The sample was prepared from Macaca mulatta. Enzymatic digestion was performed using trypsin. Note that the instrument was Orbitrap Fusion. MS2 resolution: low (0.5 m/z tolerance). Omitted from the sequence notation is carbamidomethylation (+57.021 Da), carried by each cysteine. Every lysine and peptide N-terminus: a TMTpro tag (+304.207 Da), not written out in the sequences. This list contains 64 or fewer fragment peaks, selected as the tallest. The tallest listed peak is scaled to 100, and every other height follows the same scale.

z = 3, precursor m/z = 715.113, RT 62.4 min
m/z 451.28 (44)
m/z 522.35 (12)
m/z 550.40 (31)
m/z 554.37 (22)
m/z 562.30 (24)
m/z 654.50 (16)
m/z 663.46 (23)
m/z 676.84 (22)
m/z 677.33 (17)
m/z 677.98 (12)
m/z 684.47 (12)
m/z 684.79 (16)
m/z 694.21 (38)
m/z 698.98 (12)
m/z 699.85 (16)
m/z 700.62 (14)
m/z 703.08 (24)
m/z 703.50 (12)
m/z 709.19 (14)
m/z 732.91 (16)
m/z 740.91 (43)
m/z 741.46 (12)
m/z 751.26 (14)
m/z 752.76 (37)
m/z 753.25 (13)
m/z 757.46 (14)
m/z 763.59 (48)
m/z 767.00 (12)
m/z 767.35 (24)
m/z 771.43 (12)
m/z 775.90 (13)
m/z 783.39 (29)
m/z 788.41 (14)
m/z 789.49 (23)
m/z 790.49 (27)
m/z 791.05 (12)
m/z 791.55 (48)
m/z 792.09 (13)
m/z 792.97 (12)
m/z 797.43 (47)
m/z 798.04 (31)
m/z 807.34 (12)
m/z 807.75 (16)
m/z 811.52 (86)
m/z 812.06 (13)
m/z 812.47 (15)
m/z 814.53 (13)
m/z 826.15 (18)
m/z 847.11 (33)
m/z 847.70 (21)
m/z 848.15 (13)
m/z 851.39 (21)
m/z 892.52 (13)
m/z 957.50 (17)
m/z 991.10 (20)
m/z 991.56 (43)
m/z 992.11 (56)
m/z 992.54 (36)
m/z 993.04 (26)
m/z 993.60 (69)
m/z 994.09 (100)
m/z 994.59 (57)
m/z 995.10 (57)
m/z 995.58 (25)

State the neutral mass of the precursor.
2142.317 Da, found by subtracting 1.00728 from the m/z and multiplying the difference by 3.

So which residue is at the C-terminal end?
Lysine (K)

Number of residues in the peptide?
Residues: 12.

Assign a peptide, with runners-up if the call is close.
1. AADKLGSTQIVK | almost certain, 99%

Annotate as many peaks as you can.
451.28 (y1) | 550.40 (y2) | 663.46 (y3) | 791.55 (y4) | 892.52 (y5) | 562.30 (b3) | 554.37 (b5 2+) | 676.84 (b8 2+) | 740.91 (b9 2+) | 797.43 (b10 2+) | 847.11 (b11 2+)

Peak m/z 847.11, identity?
Ion b11 2+ is the peak at m/z 847.11: the first 11 residues (AADKLGSTQIV), charge 2+.

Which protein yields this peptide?
BPI fold-containing family B member 1 (BPIFB1, A0A5F8A3R2), residues 375 to 386 (not unique: other genes encoding it, 1).

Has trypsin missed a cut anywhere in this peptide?
The chain stayed uncut after K4, which makes 1.